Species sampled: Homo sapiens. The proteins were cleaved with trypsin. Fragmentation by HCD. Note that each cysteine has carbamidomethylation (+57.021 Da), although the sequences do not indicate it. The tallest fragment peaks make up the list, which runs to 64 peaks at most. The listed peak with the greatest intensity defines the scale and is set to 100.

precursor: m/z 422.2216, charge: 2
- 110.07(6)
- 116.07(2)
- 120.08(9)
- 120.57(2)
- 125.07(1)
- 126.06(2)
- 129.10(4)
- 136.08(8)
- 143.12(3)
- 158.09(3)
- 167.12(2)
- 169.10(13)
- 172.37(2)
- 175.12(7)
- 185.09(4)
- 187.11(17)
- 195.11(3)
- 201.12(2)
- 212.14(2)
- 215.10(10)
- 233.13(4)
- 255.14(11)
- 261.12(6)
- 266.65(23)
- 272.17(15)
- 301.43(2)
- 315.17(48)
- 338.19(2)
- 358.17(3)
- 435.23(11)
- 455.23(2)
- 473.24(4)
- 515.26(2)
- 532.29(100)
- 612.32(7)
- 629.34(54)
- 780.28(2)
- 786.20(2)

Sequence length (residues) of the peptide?
It contains 7 residues.

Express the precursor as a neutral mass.
Using (m/z − 1.00728) × 2, the mass is 842.429 Da.

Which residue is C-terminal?
Arginine, i.e. R.

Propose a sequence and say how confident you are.
VDPPYPR (99%)

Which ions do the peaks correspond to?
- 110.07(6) [unknown]
- 116.07(2) [unknown]
- 120.08(9) [unknown]
- 120.57(2) [unknown]
- 125.07(1) [unknown]
- 126.06(2) [unknown]
- 129.10(4) [unknown]
- 136.08(8) [imm(Y)]
- 143.12(3) [unknown]
- 158.09(3) [y1-NH3+]
- 167.12(2) [int. PP-CO]
- 169.10(13) [unknown]
- 172.37(2) [unknown]
- 175.12(7) [y1+]
- 185.09(4) [unknown]
- 187.11(17) [a2+]
- 195.11(3) [int. PP]
- 201.12(2) [unknown]
- 212.14(2) [unknown]
- 215.10(10) [b2+]
- 233.13(4) [int. PY-CO]
- 255.14(11) [y2-NH3+]
- 261.12(6) [int. PY]
- 266.65(23) [y4++]
- 272.17(15) [y2+]
- 301.43(2) [unknown]
- 315.17(48) [y5++]
- 338.19(2) [unknown]
- 358.17(3) [int. PPY]
- 435.23(11) [y3+]
- 455.23(2) [int. PPYP]
- 473.24(4) [unknown]
- 515.26(2) [y4-NH3+]
- 532.29(100) [y4+]
- 612.32(7) [y5-NH3+]
- 629.34(54) [y5+]
- 780.28(2) [unknown]
- 786.20(2) [unknown]

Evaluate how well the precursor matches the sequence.
The m/z calculates to 422.2216, so the error is 0.0 ppm.

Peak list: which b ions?
b2.

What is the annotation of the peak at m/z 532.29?
The ion y4+ gives the peak at m/z 532.29; it corresponds to the last 4 residues (PYPR), charge 1+.

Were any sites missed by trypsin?
No, none.